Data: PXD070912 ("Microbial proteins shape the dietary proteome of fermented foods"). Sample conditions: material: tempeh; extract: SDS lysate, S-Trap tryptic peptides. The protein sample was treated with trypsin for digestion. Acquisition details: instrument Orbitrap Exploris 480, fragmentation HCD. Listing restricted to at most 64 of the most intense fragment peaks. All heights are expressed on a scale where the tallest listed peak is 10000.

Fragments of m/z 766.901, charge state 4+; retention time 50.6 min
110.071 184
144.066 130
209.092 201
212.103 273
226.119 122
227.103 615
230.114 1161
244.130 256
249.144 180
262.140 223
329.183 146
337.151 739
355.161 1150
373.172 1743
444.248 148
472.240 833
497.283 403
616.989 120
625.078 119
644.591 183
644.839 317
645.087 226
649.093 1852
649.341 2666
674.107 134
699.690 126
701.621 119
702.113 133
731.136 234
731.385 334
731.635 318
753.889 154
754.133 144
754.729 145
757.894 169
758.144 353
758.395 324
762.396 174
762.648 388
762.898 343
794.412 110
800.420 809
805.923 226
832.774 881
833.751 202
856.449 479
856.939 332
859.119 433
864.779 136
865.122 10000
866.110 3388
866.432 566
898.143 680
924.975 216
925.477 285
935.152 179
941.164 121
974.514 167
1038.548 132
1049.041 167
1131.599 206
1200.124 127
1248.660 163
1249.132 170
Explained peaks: 497.283 -> y5, 249.144 -> y5^2, 805.923 -> y15^2, 856.449 -> y16^2 +T, 924.975 -> y17^2 +H, 616.989 -> y17^3, 974.514 -> y18^2 +V, 1038.548 -> y19^2 +Q, 1131.599 -> y21^2 +SV, 754.729 -> y21^3, 1200.124 -> y22^2 +H, 800.420 -> y22^3, 1248.660 -> y23^2 +P, 832.774 -> y23^3, 865.122 -> y24^3 +P, 898.143 -> y25^3 +V, 731.136 -> y27^4 +TQ, 144.066 -> b1 +[Acetyl]-T, 373.172 -> b3 +TQ, 472.240 -> b4 +V, 227.103 -> b2-H2O, 355.161 -> b3-H2O, 444.248 -> a4, 762.396 -> precursor-H2O^4, 762.648 -> precursor-NH3^4, 212.103 -> internal TQ-H2O, 226.119 -> internal PGA, 230.114 -> internal TQ, 329.183 -> internal TQV, 110.071 -> H immonium, 731.385 -> y27^4 M+1, 731.635 -> y27^4 M+2, 762.898 -> precursor-NH3^4 M+1, 925.477 -> y17^2 M+1
Matches: {"[Acetyl]-TTQVPPHSVQVHTTTHRYEAGVVPPGAR": "90%"}
Molecular formula: C134H210N42O41
Matched intensity: 62%
Bond coverage: 12 of 27
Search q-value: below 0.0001
Measured neutral mass: 3063.575 Da
Residues the ladder does not order: T2-Q3, S8-V9, T14-V23, P24-R28